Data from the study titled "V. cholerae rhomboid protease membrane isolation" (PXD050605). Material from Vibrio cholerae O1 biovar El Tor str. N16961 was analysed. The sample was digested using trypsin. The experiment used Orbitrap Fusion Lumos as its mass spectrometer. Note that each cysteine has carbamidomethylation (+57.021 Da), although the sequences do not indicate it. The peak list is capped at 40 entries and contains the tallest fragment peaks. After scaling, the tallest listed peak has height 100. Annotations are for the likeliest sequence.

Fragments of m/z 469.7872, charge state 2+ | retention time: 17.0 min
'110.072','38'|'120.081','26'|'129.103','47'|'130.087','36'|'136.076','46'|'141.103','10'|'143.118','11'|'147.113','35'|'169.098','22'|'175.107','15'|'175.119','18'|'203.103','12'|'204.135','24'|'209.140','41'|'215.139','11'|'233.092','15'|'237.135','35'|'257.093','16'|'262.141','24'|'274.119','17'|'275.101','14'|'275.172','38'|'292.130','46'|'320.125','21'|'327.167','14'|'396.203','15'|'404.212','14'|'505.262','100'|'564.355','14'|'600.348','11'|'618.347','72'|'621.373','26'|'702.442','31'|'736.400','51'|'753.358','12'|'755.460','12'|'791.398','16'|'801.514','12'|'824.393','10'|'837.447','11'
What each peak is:
110.072  immonium H
129.103  y1-H2O
130.087  y1-NH3
147.113  y1
209.140  a2
237.135  b2
262.141  y2
564.355  b5
702.442  y6
801.514  y7
Interpretation: HVLTLIDK (prob. 99%)
Molecular formula: C43H75N11O12; Error: +0.2 ppm; Protein: UPF0231 protein VC_0605 (VC_0605, Q9KUB7); Protein positions: 42-49; Protein's organism: Vibrio cholerae; Measured neutral mass: 937.560 Da; Order taken from the database: L3-L5